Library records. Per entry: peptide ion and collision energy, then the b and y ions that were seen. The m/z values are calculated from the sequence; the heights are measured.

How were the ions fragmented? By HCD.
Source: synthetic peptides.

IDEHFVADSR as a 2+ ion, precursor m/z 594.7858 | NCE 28
262.151;1000 y2,
694.352;550 y6,
927.421;410 b8,
416.209;360 y7++,
480.730;360 y8++,
547.283;350 y5,
538.244;300 y9++,
495.220;190 b4,
642.288;170 b5,
448.215;150 y4,
831.411;120 y7,
741.357;110 b6,
229.118;70 b2,
960.453;60 y8,
377.178;50 y3,
812.394;50 b7,
175.119;40 y1,
1075.480;40 y9

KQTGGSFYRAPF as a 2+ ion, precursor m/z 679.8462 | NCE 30
1102.532;1000 y10,
1001.484;370 y9,
1230.590;330 y11,
263.139;260 y2,
257.161;200 b2,
653.341;140 y5,
944.462;120 y8,
358.208;80 b3,
800.409;80 y6,
490.277;70 y4,
887.441;70 y7,
548.780;60 b10++,
597.307;60 b11++,
334.176;50 y3,
513.262;50 b9++,
1096.553;50 b10,
472.251;30 b5,
615.799;30 y11++,
1025.516;30 b9,
415.230;20 b4,
869.415;20 b8

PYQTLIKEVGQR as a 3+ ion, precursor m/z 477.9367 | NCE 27
667.875;1000 y11++,
586.343;539 y10++,
588.310;519 y5,
716.405;385 y6,
459.267;327 y4,
360.199;212 y3,
522.314;212 y9++,
603.314;192 b5,
389.182;173 b3,
261.123;154 b2,
490.230;115 b4,
487.271;96 b8++,
829.489;96 y7,
415.248;77 y7++,
175.119;58 y1,
471.790;58 y8++,
1043.621;58 y9,
942.573;38 y8

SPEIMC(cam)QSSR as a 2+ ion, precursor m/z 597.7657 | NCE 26
768.313;1000 y6,
314.135;529 b3,
554.250;515 y9++,
637.272;500 y5,
881.397;500 y7,
1010.439;323 y8,
427.219;250 b4,
185.092;221 b2,
477.242;118 y4,
349.183;103 y3,
558.259;88 b5,
175.119;59 y1,
262.151;44 y2,
384.660;44 y6++,
505.723;29 y8++

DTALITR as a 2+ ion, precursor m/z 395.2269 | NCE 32
573.372;1000 y5,
502.335;680 y4,
389.251;660 y3,
175.119;470 y1,
276.167;280 y2,
217.082;170 b2

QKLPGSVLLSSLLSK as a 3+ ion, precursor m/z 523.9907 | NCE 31
634.377;1000 y6,
747.461;790 y7,
710.420;330 b7,
860.545;330 y8,
547.345;210 y5,
823.504;150 b8,
355.713;140 b7++,
234.145;130 y2,
412.255;120 b8++,
611.351;120 b6,
347.229;100 y3,
147.113;70 y1,
370.245;60 b3,
460.313;50 y4,
374.234;40 y7++,
468.797;30 b9++,
600.864;30 y12++,
430.776;20 y8++,
712.430;20 b14++,
257.161;10 b2,
306.179;10 b6++,
512.313;10 b10++

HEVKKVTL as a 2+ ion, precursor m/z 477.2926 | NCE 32
267.109;1000 b2,
411.745;960 b7++,
233.150;900 y2,
361.221;810 b6++,
687.476;390 y6,
721.436;380 b6,
366.177;370 b3,
311.687;350 b5++,
622.367;290 b5,
494.272;240 b4,
816.519;220 y7,
460.313;160 y4,
132.102;150 y1,
588.408;90 y5,
332.218;70 y3

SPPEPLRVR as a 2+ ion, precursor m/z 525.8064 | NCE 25
433.764;1000 y7++,
482.290;830 y8++,
866.521;670 y7,
185.092;520 b2,
175.119;500 y1,
320.716;440 y5++,
640.425;440 y5,
876.494;340 b8,
411.187;280 b4,
769.468;140 y6,
282.145;70 b3,
274.187;50 y2,
777.425;40 b7